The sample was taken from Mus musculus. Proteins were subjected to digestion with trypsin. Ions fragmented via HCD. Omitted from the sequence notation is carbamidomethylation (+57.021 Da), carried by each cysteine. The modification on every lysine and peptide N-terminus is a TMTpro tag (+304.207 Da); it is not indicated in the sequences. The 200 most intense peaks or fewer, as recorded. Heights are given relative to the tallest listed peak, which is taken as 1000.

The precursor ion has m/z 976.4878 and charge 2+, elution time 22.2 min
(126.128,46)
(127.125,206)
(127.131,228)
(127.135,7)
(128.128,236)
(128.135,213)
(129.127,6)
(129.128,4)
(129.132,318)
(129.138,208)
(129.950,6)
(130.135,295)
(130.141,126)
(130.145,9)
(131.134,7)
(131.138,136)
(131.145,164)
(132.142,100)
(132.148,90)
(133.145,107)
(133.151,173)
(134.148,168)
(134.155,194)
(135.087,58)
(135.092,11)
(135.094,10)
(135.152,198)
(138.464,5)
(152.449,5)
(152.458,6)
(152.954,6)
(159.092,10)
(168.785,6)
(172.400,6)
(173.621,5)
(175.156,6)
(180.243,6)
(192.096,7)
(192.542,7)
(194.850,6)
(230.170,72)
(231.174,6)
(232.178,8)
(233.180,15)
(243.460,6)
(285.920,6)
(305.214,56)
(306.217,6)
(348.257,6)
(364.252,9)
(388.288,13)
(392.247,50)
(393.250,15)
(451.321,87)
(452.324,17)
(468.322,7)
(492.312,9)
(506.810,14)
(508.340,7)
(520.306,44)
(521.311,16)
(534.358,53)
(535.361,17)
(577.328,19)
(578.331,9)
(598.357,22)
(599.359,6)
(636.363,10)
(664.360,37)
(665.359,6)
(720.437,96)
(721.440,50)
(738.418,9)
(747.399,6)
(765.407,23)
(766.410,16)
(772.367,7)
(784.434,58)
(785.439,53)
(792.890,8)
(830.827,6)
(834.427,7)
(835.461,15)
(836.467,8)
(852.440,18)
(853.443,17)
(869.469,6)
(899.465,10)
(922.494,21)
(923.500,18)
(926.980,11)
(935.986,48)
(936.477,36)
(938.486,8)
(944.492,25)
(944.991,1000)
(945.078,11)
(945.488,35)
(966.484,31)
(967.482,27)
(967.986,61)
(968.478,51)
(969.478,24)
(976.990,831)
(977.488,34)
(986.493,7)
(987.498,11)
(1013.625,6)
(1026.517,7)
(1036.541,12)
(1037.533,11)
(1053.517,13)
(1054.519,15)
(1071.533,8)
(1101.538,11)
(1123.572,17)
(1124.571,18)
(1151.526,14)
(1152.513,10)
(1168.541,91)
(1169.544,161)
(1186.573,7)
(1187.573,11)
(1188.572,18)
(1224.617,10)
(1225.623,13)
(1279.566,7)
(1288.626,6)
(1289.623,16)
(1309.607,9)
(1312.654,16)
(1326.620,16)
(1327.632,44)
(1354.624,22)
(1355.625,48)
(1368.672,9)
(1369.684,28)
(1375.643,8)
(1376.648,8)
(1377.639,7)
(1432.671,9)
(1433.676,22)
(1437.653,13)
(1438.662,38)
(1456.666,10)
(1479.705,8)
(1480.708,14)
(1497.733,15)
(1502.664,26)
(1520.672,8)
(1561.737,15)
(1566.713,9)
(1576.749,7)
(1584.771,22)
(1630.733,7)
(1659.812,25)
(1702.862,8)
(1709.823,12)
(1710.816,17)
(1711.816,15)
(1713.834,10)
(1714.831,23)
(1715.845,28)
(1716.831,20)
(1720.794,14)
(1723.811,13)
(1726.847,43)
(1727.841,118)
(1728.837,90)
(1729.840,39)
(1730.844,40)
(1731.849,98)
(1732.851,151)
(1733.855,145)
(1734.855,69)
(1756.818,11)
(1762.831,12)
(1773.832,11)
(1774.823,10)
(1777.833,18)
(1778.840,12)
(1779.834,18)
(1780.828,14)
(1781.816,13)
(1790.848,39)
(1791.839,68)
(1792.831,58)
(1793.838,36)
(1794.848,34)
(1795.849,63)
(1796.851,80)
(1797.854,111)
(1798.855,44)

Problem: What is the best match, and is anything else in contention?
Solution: {"SQGSTSNSDWM(ox)K": "secure, 99%"}

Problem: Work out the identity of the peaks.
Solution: tag reporter at 126.128, tag reporter at 127.125, tag reporter at 127.131, tag reporter at 127.135, tag reporter at 128.128, tag reporter at 128.135, tag reporter at 129.127, tag reporter at 129.128, tag reporter at 129.132, tag reporter at 129.138, tag reporter at 130.135, tag reporter at 130.141, tag reporter at 130.145, tag reporter at 131.134, tag reporter at 131.138, tag reporter at 131.145, tag reporter at 132.142, tag reporter at 132.148, tag reporter at 133.145, tag reporter at 133.151, tag reporter at 134.148, tag reporter at 134.155, tag reporter at 135.152, immonium W at 159.092, intact tag at 305.214, intact tag iso1 at 306.217, a1 at 364.252, b1 at 392.247, b1 iso1 at 393.250, y1 at 451.321, y1 iso1 at 452.324, a2 at 492.312, b2 at 520.306, b2 iso1 at 521.311, y2-CH4SO at 534.358, y2-CH4SO iso1 at 535.361, b3 at 577.328, b3 iso1 at 578.331, y2 at 598.357, y2 iso1 at 599.359, a4 at 636.363, b4 at 664.360, b4 iso1 at 665.359, y3-CH4SO at 720.437, y3-CH4SO iso1 at 721.440, b5-H2O at 747.399, b5 at 765.407, b5 iso1 at 766.410, y3 at 784.434, y3 iso1 at 785.439, b6-H2O at 834.427, y4-CH4SO at 835.461, y4-CH4SO iso1 at 836.467, b6 at 852.440, b6 iso1 at 853.443, y4 at 899.465, y5-CH4SO at 922.494, y5-CH4SO iso1 at 923.500, a7 at 938.486, p-CH4SO²⁺ at 944.492, b7 at 966.484, b7 iso1 at 967.482, y5 at 986.493, y6-CH4SO at 1036.541, b8 at 1053.517, b8 iso1 at 1054.519, y7-CH4SO at 1123.572, y7-CH4SO iso1 at 1124.571, b9-NH3 at 1151.526, b9 at 1168.541, y7 at 1187.573, y8-CH4SO at 1224.617, y8-CH4SO iso1 at 1225.623, y8 at 1288.626, a10 at 1326.620, b10 at 1354.624, y10-CH4SO at 1368.672, y9 at 1375.643, y9 iso1 at 1376.648, y10 at 1432.671, b11-CH4SO at 1437.653

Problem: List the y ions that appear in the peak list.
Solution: y1, y2, y3, y4, y5, y7, y8, y9 and y10.

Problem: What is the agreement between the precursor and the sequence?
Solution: Referenced to the computed m/z of 976.4874, the error is +0.4 ppm.

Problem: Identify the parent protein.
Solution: Microtubule-associated protein 1B (Map1b, P14873), residues 336 to 347.